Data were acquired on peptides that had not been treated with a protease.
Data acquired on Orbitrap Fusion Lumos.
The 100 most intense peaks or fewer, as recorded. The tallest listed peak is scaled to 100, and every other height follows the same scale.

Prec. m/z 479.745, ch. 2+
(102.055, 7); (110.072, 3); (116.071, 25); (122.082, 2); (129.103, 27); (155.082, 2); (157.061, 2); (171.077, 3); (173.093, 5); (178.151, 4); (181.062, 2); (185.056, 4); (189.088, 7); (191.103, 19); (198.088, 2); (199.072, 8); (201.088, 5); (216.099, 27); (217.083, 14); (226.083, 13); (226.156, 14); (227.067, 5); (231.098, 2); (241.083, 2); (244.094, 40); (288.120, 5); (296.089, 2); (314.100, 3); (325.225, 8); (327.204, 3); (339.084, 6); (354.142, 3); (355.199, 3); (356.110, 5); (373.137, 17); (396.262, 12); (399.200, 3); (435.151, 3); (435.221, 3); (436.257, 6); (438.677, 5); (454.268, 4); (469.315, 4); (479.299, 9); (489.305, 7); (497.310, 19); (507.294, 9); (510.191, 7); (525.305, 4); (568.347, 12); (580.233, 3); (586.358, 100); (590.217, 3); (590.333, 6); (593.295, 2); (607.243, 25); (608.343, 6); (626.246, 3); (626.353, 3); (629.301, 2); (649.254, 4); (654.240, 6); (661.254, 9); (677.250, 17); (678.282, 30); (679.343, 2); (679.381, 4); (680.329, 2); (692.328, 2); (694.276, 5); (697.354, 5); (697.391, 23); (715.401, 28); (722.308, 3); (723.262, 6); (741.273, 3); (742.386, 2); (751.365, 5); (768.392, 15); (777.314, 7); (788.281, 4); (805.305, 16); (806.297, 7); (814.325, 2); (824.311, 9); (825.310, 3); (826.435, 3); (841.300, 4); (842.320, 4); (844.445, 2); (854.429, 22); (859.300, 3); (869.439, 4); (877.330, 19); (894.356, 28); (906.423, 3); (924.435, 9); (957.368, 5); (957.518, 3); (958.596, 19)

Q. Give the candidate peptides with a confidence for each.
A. NEEPKVATA (prob. 99%)

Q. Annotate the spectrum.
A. y2+ at 191.103 | y5+ at 489.305 | y6+ at 586.358 | y7+ at 715.401 | y8+ at 844.445 | b2+ at 244.094 | b3+ at 373.137 | b6+ at 697.354 | b7+ at 768.392 | b8+ at 869.439 | b8++ at 435.221 | y2-H2O+ at 173.093 | y6-H2O+ at 568.347 | y7-H2O+ at 697.391 | y8-H2O+ at 826.435 | b2-H2O+ at 226.083 | b2-NH3+ at 227.067 | b3-NH3+ at 356.110 | b6-H2O+ at 679.343 | b6-NH3+ at 680.329 | b7-NH3+ at 751.365 | a2+ at 216.099 | internal PKV at 325.225 | internal EPK at 355.199 | internal PKVA at 396.262 | internal EPKV at 454.268 | internal PKVAT at 497.310 | imm E at 102.055

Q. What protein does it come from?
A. Eukaryotic translation initiation factor 2A (EIF2A, Q9BY44), residues 437 to 445.

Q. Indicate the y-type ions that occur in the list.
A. y2, y5, y6, y7 and y8.

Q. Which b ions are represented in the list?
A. b2, b3, b6, b7 and b8.

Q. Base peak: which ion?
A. The ion at m/z 586.358 is y6+, corresponding to the last 6 residues (PKVATA), charge 1+.